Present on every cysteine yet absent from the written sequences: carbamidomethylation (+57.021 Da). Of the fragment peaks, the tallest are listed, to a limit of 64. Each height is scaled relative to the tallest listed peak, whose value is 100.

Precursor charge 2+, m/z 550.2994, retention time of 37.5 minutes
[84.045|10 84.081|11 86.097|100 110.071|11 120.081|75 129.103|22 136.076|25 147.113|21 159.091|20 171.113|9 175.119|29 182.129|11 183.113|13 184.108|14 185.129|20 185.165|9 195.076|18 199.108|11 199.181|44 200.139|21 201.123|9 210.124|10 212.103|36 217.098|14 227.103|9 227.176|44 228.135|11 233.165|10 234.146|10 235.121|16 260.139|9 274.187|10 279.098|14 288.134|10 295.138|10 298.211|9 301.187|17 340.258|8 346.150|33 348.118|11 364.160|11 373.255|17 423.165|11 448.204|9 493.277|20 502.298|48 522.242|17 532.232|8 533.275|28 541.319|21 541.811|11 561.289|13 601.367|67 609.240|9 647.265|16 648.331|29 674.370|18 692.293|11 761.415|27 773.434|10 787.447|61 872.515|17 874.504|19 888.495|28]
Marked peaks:
  175.12 y1 +R
  274.19 y2 +V
  373.26 y3 +V
  502.30 y4 +E
  601.37 y5 +V
  301.19 y5(2+)
  787.45 y6 +W
  888.50 y7 +T
  493.28 y8(2+) +P
  212.10 b2 +NP
  195.08 b2-NH3
  295.14 b3-H2O
  184.11 a2
  84.05 imm(E-H2O)
  159.09 imm(W)
First choice: NPTWVEVVR [99%]
Calculated monoisotopic mass: 1098.5822 Da
Precursor error: +1.9 ppm
Share of listed intensity explained: 31%
Backbone bonds with an ion: 8 of 8
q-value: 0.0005
Protein match: Indole-3-acetaldehyde oxidase (PSYICH_LOCUS11867, A0A9P0GDF5)
Position in protein: 1053-1061
Organism: Psylliodes chrysocephalus
Order taken from the database: none

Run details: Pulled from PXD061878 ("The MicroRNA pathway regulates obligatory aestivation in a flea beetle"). Sampled organism(s): Psylliodes chrysocephalus. The sample: material: whole body, adult females (pool of 4). The protein sample was treated with trypsin for digestion. The fragmentation method was HCD, and the measurements were made on Q Exactive.